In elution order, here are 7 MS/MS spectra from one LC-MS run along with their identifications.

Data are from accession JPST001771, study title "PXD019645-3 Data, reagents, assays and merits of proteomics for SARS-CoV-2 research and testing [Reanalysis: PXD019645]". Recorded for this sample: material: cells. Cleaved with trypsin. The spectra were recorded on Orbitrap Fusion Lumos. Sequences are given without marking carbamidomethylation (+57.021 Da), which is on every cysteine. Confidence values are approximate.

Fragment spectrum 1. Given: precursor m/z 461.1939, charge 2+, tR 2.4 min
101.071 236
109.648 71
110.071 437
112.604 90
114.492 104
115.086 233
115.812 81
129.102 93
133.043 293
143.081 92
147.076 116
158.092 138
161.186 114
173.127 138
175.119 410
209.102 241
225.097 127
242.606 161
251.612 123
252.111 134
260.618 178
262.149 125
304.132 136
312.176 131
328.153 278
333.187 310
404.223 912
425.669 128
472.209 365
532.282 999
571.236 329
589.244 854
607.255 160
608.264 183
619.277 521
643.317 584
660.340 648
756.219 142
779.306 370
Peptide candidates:
1) AACFCHR (99%)
Calculated mass: 920.3745 Da
Bond coverage: 5 of 6
Measured neutral mass: 920.373 Da
Marked peaks:
110.07,Imm-H
115.09,a_2
133.04,Imm-C(cam)
143.08,b_2
158.09,y_1-17
175.12,y_1
312.18,y_2
472.21,y_3
619.28,y_4
779.31,y_5

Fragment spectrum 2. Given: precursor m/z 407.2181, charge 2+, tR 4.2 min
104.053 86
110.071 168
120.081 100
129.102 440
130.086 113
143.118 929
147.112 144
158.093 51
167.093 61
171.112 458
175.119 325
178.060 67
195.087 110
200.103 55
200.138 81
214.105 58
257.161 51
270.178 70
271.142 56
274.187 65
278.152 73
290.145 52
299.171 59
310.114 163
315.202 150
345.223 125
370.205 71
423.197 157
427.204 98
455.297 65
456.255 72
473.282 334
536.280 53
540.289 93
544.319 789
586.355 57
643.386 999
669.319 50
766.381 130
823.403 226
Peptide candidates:
1) GHDLIMK (98%)
Calculated mass: 812.4215 Da
Bond coverage: 5 of 6
Measured neutral mass: 812.422 Da
Marked peaks:
104.05,Imm-M
110.07,Imm-H
129.10,y_1-18
130.09,y_1-17
147.11,y_1
167.09,a_2
195.09,b_2
278.15,y_2
310.11,b_3
423.20,b_4
536.28,b_5

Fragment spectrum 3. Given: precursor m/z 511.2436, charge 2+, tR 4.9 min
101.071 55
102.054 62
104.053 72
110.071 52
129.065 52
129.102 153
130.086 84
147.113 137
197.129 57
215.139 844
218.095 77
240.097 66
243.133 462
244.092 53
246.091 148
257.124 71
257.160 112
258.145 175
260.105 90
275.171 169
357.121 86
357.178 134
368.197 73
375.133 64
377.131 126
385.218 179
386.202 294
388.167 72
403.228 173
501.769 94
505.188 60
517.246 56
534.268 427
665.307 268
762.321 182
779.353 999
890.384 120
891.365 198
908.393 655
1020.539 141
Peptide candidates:
1) IENMMQQK (99%)
Calculated mass: 1020.4732 Da
Bond coverage: 7 of 7
Measured neutral mass: 1020.473 Da
Marked peaks:
101.07,Imm-Q
102.05,Imm-E
104.05,Imm-M
129.10,y_1-18
130.09,y_1-17
147.11,y_1
215.14,a_2
218.10,internal-NM-28
243.13,b_2
244.09,internal-EN
246.09,internal-NM
257.12,internal-QQ
257.16,y_2-18
258.15,y_2-17
260.11,internal-MQ
275.17,y_2
357.12,internal-ENM-18
357.18,b_3
375.13,internal-ENM
377.13,internal-NMM
385.22,y_3-18
386.20,y_3-17
388.17,internal-MQQ
403.23,y_3
505.19,internal-NMMQ
517.25,y_4-17
534.27,y_4
665.31,y_5
762.32,y_6-17
779.35,y_6
890.38,y_7-18
891.37,y_7-17
908.39,y_7

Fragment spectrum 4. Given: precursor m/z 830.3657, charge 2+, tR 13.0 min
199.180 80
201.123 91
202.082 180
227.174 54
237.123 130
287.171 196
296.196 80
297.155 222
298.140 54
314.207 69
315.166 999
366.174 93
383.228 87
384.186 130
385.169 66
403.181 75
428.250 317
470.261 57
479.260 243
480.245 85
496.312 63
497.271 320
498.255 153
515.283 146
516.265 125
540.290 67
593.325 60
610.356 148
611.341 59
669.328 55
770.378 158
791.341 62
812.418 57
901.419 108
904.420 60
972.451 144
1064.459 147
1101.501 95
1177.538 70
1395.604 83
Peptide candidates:
1) TYSMICLAIDDDDK (90%)
Calculated mass: 1658.7168 Da
Bond coverage: 5 of 13
Measured neutral mass: 1658.717 Da
Marked peaks:
237.12,a_2
791.34,y_7
904.42,y_8
1064.46,y_9
1177.54,y_10
1395.60,y_12

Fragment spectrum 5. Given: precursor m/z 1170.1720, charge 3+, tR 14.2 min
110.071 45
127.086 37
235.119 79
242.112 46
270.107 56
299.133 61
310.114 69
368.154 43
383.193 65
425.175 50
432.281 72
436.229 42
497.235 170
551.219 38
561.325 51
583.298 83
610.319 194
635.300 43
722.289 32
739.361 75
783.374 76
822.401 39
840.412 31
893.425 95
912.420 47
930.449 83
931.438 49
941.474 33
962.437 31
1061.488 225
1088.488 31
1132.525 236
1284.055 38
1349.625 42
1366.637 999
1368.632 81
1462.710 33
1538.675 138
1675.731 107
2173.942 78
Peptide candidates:
1) GSGPSGGSGGGANGTSFSYTFHGDPHAMFAEFFGGR (90%)
Calculated mass: 3507.4963 Da
Bond coverage: 13 of 35
Measured neutral mass: 3507.494 Da
Marked peaks:
110.07,Imm-H
235.12,internal-PH
242.11,internal-SGP
270.11,internal-GDP
299.13,b_4
310.11,internal-HGD
368.15,b_5-18
383.19,y_7-18^2
425.18,b_6-18
436.23,y_4
583.30,y_5
635.30,y_11^2
783.37,y_7
912.42,y_8-18
930.45,y_8
962.44,y_17^2
1061.49,y_9
1132.53,y_10
1349.63,y_12-17
1366.64,y_12
1538.68,y_14
1675.73,y_15
2173.94,y_19

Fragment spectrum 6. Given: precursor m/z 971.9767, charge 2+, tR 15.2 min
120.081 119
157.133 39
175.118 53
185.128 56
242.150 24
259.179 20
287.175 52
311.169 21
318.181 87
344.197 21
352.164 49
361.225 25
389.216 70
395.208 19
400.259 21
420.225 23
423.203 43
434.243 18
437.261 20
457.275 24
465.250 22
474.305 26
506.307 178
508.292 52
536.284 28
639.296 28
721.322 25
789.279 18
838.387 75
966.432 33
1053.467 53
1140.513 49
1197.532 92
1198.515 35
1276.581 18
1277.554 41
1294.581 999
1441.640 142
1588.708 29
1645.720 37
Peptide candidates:
1) LAIGFFPGSSQGCDAFLR (99%)
Calculated mass: 1941.9407 Da
Bond coverage: 12 of 17
Measured neutral mass: 1941.939 Da
Marked peaks:
120.08,Imm-F
157.13,a_2
175.12,y_1
185.13,b_2
242.15,internal-AIG
318.18,internal-IGF
352.16,internal-GFF
389.22,internal-AIGF
465.25,internal-IGFF
506.31,y_4
721.32,y_13^2
838.39,y_7
966.43,y_8
1053.47,y_9
1140.51,y_10
1197.53,y_11
1276.58,y_12-18
1277.55,y_12-17
1294.58,y_12
1441.64,y_13
1588.71,y_14
1645.72,y_15

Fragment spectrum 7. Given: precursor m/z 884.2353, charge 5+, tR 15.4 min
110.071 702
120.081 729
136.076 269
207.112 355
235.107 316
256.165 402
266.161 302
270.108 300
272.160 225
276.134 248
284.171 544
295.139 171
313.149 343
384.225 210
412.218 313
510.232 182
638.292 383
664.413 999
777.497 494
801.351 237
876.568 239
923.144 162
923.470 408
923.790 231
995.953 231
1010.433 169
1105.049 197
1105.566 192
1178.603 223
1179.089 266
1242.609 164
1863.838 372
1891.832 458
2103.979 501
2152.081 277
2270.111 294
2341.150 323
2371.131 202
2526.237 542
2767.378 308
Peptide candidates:
1) AYFQQYGCTFTAVIPTNVFGPHDNFNIEDGHVLPGLIHK (90%)
Calculated mass: 4416.1426 Da
Bond coverage: 12 of 38
Measured neutral mass: 4416.140 Da
Marked peaks:
110.07,Imm-H
120.08,Imm-F
136.08,Imm-Y
207.11,a_2
235.11,b_2
266.16,y_2-18
272.16,internal-TAV
276.13,internal-FQ
284.17,y_2
295.14,internal-PTN-18
313.15,internal-PTN
412.22,internal-PTNV
510.23,b_4
638.29,b_5
664.41,y_6
777.50,y_7
801.35,b_6
876.57,y_8
923.14,y_25^3
923.47,y_25^3 isotope
1105.05,y_20^2
1178.60,y_21^2
2152.08,y_19
2767.38,y_25